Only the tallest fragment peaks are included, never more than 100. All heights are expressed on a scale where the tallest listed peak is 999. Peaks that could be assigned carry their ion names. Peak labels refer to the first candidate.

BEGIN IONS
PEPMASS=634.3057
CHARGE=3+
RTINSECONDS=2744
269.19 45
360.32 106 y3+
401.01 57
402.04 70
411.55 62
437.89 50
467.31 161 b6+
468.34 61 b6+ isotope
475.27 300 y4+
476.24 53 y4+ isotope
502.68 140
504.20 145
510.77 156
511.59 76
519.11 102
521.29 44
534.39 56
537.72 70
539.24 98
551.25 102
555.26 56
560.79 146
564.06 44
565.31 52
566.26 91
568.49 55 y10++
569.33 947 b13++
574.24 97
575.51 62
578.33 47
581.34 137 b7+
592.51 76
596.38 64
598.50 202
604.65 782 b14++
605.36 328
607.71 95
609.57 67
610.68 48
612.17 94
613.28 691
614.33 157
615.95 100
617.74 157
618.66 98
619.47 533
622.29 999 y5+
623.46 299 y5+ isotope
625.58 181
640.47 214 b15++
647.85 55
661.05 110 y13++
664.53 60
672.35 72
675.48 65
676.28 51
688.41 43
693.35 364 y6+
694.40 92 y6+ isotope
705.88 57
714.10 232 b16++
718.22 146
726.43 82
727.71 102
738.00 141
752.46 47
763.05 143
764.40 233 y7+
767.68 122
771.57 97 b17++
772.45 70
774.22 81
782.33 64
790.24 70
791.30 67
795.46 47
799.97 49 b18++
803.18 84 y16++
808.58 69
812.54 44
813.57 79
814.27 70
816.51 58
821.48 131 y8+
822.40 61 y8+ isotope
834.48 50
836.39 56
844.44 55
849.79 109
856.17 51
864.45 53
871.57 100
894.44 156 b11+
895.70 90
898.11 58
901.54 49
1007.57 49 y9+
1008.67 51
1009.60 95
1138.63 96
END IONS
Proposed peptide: AGPAGLNGGAQWGAAFDGQR - firm, 99%
Modified residues: none; Chemical formula: C82H121N27O26; Precursor mass error: -1.2 ppm; Share of listed intensity explained: 43%; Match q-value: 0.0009; Protein: PQQ enzyme repeat domain containing protein (ACA1_088220, L8GUL7); Protein's organism: Acanthamoeba castellanii; Observed mass: 1899.895 Da; Residues whose order the peaks leave open: A1-A4, G5-L6, G8-A10, Q19-R20

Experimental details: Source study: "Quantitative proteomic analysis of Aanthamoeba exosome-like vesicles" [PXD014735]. The sample was prepared from Acanthamoeba castellanii. EVs isolated from cell-free PYG culture medium by centrifugation and exosome isolation reagent; 10 µg protein reduced, alkylated, trypsin digested in solution, desalted; nanoLC-LTQ-Orbitrap, CID, label-free. The protease used was trypsin. Fragment spectra were generated by CID and measured on LTQ Orbitrap. MS2 resolution: low (0.5 m/z tolerance).